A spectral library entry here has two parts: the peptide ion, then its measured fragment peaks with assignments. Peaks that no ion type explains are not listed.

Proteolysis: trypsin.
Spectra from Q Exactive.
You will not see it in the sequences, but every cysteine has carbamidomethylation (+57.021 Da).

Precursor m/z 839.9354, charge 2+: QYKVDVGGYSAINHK
1. mz=110.070 I=32 label=H immonium
2. mz=129.103 I=100 label=y1-H2O
3. mz=136.077 I=10 label=Y immonium
4. mz=147.113 I=4 label=y1
5. mz=252.109 I=6 label=NH internal
6. mz=264.135 I=21 label=a2
7. mz=266.160 I=6 label=y2-H2O
8. mz=274.120 I=22 label=b2-H2O
9. mz=284.172 I=23 label=y2
10. mz=381.188 I=7 label=y3-NH3
11. mz=398.213 I=25 label=y3
12. mz=402.214 I=10 label=b3-H2O
13. mz=502.267 I=8 label=b4-NH3
14. mz=582.340 I=6 label=y5
15. mz=616.313 I=7 label=b5-H2O
16. mz=617.293 I=10 label=b5-NH3
17. mz=946.475 I=13 label=y9
18. mz=1160.567 I=29 label=y11
19. mz=1259.626 I=12 label=y12
Conf.: 0.99

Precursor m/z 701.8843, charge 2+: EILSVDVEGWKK
1. mz=102.056 I=7 label=a1
2. mz=129.103 I=40 label=y1-H2O
3. mz=130.087 I=14 label=y1-NH3
4. mz=147.113 I=9 label=y1
5. mz=159.092 I=10 label=W immonium
6. mz=159.113 I=8 label=SV-CO internal
7. mz=173.129 I=7 label=LS-CO internal
8. mz=183.113 I=7 label=LS-H2O internal
9. mz=187.108 I=9 label=SV internal
10. mz=201.124 I=11 label=LS internal
11. mz=215.103 I=5 label=VD internal
12. mz=215.140 I=100 label=a2
13. mz=225.124 I=8 label=b2-H2O
14. mz=243.134 I=33 label=b2
15. mz=275.209 I=12 label=y2
16. mz=302.134 I=8 label=SVD internal
17. mz=315.181 I=5 label=WK internal
18. mz=338.209 I=5 label=b3-H2O
19. mz=425.240 I=5 label=b4-H2O
20. mz=518.310 I=16 label=y4
21. mz=647.352 I=10 label=y5
22. mz=746.422 I=11 label=y6
23. mz=861.448 I=26 label=y7
24. mz=960.522 I=9 label=y8
25. mz=1030.516 I=11 label=y9-NH3
26. mz=1047.549 I=35 label=y9
27. mz=1160.641 I=11 label=y10
Conf.: 0.99